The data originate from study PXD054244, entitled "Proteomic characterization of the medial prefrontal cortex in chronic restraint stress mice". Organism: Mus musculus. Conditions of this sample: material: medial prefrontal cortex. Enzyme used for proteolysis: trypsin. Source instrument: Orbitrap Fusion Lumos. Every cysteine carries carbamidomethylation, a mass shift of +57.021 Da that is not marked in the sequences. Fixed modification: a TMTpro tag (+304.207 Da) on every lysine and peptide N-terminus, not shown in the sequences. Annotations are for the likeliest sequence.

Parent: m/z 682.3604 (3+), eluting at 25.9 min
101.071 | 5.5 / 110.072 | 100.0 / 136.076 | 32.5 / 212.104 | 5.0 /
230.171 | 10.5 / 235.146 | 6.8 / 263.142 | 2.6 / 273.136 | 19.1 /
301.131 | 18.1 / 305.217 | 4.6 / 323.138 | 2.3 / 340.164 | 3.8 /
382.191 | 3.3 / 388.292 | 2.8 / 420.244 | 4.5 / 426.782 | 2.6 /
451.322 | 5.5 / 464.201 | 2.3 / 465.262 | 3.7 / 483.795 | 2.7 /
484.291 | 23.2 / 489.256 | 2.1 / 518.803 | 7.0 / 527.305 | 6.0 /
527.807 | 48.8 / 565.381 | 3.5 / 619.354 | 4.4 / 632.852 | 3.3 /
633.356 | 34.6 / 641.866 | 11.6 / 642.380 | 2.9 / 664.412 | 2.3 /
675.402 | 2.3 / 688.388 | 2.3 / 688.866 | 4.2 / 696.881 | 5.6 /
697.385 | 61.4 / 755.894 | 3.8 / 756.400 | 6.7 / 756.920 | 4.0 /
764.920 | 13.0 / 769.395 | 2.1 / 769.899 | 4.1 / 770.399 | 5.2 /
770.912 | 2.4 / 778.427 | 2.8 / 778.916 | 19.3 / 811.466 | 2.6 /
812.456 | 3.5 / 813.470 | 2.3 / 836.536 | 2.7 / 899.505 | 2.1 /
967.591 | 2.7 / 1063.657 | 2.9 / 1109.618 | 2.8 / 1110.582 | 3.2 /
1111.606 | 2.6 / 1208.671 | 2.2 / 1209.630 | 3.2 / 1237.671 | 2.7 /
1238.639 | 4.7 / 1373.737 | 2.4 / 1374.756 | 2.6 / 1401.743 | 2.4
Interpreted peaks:
mz,ion
420.24,b1 +D
426.78,b2²⁺ +K
484.29,b3²⁺ +D
527.81,b4²⁺ +S
633.36,b6²⁺ +PN
697.39,b7²⁺ +Q
778.92,b8²⁺ +Y
518.80,b4-H2O²⁺
688.87,b7-NH3²⁺
770.40,b8-NH3²⁺
212.10,internal PN
235.15,internal YV-CO
263.14,internal YV
273.14,internal YH-CO
301.13,internal YH
340.16,internal PNQ
101.07,immonium Q
110.07,immonium H
136.08,immonium Y
305.22,tag ion
Peptide matches:
* DKDSPNQYHYVA, probability 95%
Mods: only the fixed ones; Formula: C79[13C]14H139N19[15N]4O28; Precursor error: +4.0 ppm; Explained intensity: 71%; Observed mass: 2044.059 Da; Residues whose order the peaks leave open: P5-N6, H9-A12